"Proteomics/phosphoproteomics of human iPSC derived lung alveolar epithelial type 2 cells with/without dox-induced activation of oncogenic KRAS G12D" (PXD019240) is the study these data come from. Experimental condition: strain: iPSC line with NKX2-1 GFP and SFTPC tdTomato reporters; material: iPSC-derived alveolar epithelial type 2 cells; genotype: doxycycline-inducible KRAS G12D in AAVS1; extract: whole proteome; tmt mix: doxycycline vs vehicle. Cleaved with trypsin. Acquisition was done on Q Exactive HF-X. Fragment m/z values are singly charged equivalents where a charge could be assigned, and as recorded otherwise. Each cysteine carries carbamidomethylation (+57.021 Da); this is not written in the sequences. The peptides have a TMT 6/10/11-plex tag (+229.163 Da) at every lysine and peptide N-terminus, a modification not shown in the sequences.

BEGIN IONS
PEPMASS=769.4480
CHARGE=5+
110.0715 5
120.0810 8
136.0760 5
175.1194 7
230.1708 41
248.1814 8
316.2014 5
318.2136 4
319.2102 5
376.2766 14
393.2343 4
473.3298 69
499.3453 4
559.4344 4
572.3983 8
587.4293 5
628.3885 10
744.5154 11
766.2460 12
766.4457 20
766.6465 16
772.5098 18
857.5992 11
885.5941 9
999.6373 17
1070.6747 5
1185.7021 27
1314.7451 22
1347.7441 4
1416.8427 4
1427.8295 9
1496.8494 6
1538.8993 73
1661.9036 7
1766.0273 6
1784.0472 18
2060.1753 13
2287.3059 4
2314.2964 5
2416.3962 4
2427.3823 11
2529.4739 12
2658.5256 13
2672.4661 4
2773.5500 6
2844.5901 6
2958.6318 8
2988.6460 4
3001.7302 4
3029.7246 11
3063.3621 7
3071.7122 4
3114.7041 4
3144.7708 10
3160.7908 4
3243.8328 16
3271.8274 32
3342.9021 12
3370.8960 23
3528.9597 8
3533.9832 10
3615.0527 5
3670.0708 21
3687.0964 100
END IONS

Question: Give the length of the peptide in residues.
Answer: Number of residues: 26.

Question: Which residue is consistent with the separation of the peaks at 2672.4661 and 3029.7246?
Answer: That is a gap of 357.2585, so it matches lysine (K) with a TMT 6/10/11-plex tag (residue mass 357.2579).

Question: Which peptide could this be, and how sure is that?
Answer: KGQLNADEISLRPAQSFLMNKNQVPK
Conf.: confident, 99%

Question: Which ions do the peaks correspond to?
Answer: immonium F at 120.08, tag ion at 230.17, y1 at 376.28, y2 at 473.33, a1 at 559.43, y3 at 572.40, b1 at 587.43, a3 at 744.52, b3 at 772.51, a4 at 857.60, b4 at 885.59, b5 at 999.64, b6 at 1070.67, b7 at 1185.70, b8 at 1314.75, y8 at 1416.84, b9 at 1427.83, b10-H2O at 1496.85, b12-H2O at 1766.03, b12 at 1784.05, y14 at 2060.18, b17 at 2314.30, y17 at 2416.40, b18 at 2427.38, y18 at 2529.47, y19 at 2658.53, b20 at 2672.47, y20 at 2773.55, y21 at 2844.59, y22 at 2958.63, a21 at 3001.73, b21 at 3029.72, y23 at 3071.71, a23 at 3243.83, b23 at 3271.83, a24 at 3342.90, b24 at 3370.90